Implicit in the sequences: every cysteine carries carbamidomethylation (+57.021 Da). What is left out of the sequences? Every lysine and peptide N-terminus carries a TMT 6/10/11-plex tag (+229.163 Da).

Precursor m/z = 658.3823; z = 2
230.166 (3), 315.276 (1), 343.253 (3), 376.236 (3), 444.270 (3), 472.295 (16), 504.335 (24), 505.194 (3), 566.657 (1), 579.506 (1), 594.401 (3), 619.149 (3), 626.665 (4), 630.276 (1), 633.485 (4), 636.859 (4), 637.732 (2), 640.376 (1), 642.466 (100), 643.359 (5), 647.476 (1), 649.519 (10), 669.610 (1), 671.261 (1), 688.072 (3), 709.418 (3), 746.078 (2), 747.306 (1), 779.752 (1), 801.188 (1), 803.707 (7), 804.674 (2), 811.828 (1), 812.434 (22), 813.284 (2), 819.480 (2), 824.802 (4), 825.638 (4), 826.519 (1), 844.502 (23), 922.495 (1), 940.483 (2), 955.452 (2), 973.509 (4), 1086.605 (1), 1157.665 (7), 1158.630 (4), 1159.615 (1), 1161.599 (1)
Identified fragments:
- whole tag, 230.17
- b1, 343.25
- b2, 472.30
- y3, 504.34
- b5, 812.43
- b7-H2O, 922.50
- b7, 940.48
- y7, 973.51
Interpretation: LEPQDGAK, 0.99
Chemical formula: C52[13C]8H100N12[15N]2O18 | Precursor mass error: -3.7 ppm | Intensity explained: 25% | Bond coverage: 4 of 7 | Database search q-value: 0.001 | Order taken from the database: P3-D5, G6-A7

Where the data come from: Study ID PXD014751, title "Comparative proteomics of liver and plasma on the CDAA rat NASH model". Source species: Rattus norvegicus. Experimental condition: strain: Han Wistar (RjHan:WI); time: 12 weeks on diet; diet: CDAA and CSAA animals mixed in one TMT plex. Digestion enzyme: trypsin. Instrument: Orbitrap Fusion Lumos; fragmentation: CID.